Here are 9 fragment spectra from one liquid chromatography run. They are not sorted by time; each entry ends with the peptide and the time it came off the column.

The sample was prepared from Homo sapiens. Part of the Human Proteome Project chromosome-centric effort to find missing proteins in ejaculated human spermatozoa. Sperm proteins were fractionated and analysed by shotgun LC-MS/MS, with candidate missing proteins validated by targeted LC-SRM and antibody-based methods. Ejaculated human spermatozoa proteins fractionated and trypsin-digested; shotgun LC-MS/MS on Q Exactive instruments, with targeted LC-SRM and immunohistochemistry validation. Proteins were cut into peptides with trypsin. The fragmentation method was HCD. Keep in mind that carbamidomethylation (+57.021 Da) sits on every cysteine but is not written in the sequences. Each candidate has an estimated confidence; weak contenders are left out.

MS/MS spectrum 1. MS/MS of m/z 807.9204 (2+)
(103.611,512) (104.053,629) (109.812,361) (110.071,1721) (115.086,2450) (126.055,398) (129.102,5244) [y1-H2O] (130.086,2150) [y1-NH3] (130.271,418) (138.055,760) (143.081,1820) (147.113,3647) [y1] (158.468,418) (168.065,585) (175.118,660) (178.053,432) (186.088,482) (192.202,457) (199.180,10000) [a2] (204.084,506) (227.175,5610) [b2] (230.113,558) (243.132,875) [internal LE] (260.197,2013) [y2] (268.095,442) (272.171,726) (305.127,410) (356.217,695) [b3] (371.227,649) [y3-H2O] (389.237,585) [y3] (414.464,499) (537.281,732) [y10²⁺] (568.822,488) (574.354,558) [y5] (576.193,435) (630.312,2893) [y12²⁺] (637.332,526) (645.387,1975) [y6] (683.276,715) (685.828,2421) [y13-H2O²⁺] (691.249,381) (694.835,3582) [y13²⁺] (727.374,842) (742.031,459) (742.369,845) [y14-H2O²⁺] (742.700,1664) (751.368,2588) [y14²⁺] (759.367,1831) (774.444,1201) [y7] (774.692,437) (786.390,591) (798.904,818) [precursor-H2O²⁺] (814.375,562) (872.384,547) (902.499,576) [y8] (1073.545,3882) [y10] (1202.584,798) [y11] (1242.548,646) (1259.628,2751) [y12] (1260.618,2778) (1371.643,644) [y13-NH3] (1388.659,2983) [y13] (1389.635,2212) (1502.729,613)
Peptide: ILEGEGNQEAGKELK (confidence 0.99)
Elution time: 22.4 minutes

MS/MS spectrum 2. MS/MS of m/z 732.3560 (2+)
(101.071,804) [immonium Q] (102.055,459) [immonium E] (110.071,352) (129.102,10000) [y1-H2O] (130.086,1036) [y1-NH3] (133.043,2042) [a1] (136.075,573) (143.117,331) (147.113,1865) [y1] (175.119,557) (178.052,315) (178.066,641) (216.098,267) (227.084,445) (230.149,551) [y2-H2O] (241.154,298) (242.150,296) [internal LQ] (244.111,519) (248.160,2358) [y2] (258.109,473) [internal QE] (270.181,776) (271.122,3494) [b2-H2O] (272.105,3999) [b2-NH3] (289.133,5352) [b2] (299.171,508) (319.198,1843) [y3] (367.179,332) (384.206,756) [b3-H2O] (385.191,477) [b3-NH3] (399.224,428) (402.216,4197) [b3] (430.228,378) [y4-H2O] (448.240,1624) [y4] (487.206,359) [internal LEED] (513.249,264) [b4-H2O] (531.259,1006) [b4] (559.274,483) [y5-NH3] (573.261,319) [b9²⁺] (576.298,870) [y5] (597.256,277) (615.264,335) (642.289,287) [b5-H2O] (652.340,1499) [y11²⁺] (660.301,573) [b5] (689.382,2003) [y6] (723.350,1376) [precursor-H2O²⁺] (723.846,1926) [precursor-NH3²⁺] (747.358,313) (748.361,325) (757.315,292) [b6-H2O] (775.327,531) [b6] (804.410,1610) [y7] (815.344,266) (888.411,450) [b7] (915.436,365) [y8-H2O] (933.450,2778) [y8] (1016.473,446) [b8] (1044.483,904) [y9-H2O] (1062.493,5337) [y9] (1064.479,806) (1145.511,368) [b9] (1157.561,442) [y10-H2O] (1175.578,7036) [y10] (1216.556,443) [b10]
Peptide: CKLEEDLQEATK (confidence 0.99)
Elution time: 33.8 minutes

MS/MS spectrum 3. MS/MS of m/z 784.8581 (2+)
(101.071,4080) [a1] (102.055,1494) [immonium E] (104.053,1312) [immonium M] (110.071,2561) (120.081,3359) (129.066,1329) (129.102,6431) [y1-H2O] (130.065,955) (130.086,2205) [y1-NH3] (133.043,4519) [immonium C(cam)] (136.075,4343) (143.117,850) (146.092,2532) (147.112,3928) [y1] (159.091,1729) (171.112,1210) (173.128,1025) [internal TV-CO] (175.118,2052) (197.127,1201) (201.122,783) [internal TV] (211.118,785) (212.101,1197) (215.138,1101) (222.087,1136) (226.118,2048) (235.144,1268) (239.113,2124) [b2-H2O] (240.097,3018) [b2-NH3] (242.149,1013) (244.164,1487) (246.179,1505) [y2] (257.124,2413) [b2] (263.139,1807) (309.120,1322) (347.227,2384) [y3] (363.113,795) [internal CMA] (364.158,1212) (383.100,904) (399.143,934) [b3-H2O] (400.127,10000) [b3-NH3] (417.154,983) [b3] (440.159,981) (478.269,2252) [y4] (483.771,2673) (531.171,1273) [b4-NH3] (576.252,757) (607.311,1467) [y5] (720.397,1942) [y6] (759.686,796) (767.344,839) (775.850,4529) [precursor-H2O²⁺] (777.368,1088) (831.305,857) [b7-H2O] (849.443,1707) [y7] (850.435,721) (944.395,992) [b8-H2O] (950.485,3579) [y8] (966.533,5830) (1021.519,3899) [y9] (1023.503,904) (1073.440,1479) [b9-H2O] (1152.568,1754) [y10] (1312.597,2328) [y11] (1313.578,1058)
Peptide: QQCMATELEMTVK (confidence 0.99)
Elution time: 51.1 minutes

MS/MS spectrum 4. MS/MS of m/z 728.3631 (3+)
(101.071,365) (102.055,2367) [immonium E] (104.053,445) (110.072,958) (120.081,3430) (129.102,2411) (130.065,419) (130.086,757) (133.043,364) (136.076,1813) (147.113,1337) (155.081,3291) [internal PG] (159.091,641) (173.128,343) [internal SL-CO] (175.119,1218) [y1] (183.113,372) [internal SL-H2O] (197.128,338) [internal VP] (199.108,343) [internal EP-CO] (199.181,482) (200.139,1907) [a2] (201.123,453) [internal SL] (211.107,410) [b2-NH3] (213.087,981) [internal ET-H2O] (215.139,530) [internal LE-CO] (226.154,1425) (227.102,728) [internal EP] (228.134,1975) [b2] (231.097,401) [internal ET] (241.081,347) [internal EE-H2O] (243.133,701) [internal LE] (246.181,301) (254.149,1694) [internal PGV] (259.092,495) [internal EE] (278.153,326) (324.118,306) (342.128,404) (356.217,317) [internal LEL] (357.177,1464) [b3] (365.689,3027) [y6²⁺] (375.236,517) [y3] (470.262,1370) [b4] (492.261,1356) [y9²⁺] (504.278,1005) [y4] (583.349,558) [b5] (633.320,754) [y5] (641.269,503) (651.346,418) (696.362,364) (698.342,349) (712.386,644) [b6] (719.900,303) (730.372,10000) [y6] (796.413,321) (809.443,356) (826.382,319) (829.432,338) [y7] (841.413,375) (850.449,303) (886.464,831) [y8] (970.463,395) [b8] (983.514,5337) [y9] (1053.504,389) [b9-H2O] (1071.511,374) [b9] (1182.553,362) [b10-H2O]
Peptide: NLELLEEETEPGVPEESLR (confidence 0.99)
Elution time: 60.7 minutes

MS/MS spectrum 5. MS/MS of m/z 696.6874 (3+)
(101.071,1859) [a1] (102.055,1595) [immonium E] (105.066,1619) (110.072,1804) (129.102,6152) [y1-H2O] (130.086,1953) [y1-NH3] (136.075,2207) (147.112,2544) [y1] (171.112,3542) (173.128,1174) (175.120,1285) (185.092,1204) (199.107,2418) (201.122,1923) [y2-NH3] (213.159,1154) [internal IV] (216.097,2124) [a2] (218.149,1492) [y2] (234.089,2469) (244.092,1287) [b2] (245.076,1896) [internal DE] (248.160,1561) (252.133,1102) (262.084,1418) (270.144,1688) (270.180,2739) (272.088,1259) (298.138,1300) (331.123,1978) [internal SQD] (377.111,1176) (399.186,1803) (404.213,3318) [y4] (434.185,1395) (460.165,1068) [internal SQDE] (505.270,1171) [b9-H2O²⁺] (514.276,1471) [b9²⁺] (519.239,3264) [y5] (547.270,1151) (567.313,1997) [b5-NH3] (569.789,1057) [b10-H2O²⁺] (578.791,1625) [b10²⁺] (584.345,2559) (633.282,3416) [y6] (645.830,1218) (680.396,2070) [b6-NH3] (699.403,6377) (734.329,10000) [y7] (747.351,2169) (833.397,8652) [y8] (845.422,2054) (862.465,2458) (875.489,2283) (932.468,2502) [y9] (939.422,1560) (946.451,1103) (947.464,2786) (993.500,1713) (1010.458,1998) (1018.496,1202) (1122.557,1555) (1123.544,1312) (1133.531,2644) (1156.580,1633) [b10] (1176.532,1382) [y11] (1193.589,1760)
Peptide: QDKIVISQDEVVTNN(+0.98)GEAK (confidence 0.98)
Elution time: 36.5 minutes

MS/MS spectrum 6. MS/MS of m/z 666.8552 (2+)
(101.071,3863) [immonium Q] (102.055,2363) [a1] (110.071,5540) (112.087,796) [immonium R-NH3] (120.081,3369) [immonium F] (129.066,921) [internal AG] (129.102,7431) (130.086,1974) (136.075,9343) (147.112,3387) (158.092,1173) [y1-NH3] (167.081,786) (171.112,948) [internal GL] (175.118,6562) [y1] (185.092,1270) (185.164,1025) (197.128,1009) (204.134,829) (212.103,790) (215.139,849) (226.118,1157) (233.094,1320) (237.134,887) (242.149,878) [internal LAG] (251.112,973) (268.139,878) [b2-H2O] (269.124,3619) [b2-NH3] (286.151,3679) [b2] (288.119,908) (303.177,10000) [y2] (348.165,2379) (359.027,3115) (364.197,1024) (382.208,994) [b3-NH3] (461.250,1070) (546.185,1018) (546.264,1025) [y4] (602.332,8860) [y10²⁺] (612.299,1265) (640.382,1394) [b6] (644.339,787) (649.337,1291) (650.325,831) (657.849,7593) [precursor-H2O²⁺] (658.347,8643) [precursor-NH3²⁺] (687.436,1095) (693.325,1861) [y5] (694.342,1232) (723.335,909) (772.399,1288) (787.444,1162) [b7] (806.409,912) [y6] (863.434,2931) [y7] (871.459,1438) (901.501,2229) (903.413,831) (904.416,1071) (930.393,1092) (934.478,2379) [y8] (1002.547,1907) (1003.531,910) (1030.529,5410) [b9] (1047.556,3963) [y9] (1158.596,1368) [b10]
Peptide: ERLAGLFNEQR (confidence 0.99)
Elution time: 39.7 minutes

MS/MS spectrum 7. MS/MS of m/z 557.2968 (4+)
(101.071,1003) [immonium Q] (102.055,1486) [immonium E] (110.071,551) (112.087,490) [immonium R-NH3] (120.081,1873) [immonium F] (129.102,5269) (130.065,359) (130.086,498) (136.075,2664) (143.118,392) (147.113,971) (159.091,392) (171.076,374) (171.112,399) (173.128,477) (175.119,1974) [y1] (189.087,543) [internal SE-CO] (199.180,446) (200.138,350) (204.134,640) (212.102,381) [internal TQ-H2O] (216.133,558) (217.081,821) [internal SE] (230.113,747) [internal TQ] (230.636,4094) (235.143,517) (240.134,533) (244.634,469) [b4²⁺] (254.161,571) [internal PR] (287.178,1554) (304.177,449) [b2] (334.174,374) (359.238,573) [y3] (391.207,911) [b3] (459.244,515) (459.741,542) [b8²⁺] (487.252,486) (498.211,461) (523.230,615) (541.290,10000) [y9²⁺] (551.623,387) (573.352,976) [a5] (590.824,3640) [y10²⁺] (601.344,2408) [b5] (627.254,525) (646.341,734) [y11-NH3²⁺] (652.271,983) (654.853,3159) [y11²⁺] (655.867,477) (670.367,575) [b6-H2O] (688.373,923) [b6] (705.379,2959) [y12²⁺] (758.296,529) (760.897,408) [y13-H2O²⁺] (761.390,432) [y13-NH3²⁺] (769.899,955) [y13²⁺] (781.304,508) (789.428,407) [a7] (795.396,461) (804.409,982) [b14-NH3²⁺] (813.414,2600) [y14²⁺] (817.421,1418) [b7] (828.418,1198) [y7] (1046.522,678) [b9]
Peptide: FRSPISETQVPRPENEALR (confidence 0.99)
Elution time: 45.6 minutes

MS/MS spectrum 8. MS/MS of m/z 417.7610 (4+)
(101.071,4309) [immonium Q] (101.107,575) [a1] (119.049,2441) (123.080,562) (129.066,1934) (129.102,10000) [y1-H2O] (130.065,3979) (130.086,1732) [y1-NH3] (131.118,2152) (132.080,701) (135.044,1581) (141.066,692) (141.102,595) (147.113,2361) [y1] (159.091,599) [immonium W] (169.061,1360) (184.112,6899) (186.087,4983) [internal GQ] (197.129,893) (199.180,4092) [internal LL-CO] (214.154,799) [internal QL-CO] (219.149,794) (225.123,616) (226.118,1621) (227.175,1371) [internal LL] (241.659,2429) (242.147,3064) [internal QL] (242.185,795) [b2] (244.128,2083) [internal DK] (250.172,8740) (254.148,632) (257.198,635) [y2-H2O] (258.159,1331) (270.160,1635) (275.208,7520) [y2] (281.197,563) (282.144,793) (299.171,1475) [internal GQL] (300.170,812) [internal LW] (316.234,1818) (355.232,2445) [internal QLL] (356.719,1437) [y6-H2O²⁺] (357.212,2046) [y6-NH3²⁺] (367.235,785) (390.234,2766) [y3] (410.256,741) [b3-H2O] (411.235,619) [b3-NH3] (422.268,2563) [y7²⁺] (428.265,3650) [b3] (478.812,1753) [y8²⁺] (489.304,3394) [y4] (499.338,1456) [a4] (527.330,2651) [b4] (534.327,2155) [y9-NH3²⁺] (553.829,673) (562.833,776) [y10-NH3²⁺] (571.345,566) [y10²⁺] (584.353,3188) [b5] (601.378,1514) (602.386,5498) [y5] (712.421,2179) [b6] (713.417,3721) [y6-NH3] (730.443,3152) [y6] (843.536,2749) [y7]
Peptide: KLWVGQLLQLVDKK (confidence 0.99)
Elution time: 66.0 minutes

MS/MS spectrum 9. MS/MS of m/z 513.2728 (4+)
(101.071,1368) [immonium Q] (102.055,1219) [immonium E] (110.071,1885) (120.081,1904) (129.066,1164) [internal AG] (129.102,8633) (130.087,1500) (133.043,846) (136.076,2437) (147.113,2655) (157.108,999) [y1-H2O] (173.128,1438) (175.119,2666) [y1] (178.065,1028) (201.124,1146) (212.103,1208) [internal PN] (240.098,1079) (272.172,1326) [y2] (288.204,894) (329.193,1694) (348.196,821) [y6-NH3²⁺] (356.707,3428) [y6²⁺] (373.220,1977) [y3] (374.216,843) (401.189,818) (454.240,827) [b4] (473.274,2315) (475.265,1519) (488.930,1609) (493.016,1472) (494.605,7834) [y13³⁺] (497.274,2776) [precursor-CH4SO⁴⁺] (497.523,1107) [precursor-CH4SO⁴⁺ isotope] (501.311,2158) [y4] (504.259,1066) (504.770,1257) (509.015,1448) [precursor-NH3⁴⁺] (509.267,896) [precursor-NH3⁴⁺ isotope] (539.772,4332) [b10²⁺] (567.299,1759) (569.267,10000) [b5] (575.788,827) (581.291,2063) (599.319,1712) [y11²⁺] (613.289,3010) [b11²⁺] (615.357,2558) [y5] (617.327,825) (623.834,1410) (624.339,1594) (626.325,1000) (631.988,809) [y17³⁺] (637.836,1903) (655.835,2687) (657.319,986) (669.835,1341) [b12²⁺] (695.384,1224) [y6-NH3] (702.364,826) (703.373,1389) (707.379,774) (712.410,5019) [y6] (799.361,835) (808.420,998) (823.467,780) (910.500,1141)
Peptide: RPAEDQRPAGM(+15.99)LPNKTPR (confidence 0.99)
Elution time: 14.0 minutes